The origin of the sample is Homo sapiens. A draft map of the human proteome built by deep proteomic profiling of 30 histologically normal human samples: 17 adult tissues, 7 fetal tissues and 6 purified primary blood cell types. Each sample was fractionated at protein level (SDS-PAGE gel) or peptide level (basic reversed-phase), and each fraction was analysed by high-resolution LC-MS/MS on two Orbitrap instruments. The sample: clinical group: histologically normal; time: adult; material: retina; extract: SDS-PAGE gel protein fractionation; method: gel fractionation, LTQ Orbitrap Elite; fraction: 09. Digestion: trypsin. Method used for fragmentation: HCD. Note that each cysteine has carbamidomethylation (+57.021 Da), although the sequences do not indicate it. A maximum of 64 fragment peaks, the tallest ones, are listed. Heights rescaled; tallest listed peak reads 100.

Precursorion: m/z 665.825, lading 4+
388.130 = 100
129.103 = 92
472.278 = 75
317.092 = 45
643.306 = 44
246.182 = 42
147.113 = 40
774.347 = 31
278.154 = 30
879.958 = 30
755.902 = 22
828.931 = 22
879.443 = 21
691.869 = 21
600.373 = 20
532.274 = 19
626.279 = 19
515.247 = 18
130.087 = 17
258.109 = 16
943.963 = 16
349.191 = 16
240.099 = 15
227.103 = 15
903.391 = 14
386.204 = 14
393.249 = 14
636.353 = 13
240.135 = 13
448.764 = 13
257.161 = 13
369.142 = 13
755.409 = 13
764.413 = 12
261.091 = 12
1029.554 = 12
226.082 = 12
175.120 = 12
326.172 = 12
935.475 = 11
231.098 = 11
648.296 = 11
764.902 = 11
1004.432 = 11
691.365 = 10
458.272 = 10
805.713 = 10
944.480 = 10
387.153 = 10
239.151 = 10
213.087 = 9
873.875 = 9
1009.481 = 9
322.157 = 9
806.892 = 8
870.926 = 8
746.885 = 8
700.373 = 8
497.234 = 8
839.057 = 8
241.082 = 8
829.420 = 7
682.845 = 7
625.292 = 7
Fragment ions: 147.113 = y(1) +K, 246.182 = y(2) +V, 472.278 = y(4) +PE, 600.373 = y(5) +K, 393.249 = y(7)^2+ +GK, 1029.554 = y(9) +DE, 636.353 = y(11)^2+ +NK, 764.413 = y(13)^2+ +QQ, 828.931 = y(14)^2+ +E, 257.161 = b(2) +KQ, 386.204 = b(3) +E, 515.247 = b(4) +E, 643.306 = b(5) +Q, 322.157 = b(5)^2+, 774.347 = b(6) +M, 903.391 = b(7) +E, 1004.432 = b(8) +T, 805.713 = b(20)^3+, 129.103 = y(1)-H2O, 130.087 = y(1)-NH3, 448.764 = y(8)-H2O^2+, 691.869 = y(12)-NH3^2+, 755.409 = y(13)-H2O^2+, 755.902 = y(13)-NH3^2+, 239.151 = b(2)-H2O, 240.135 = b(2)-NH3, 497.234 = b(4)-H2O, 625.292 = b(5)-H2O, 626.279 = b(5)-NH3, 213.087 = internal ET-H2O, 227.103 = internal PE, 231.098 = internal ET, 240.099 = internal QE-H2O, 258.109 = internal QE, 261.091 = internal ME, 326.172 = internal PEV, 369.142 = internal QEE-H2O, 387.153 = internal QEE
Sequence: KQEEQMETEQQNKDEGKKPEVK (confidence 99%)
PTMs: none
Chemical formula: C109H182N32O43S
Monoisotopic mass: 2659.2759 Da
Matched intensity: 63%
Bonds covered: 15 of 21
Protein: PC4 and SFRS1-interacting protein (PSIP1, O75475)
Species: Homo sapiens
Order not fixed by the main ion series: K1-Q2, N12-K13, D14-E15, G16-K17, P19-E20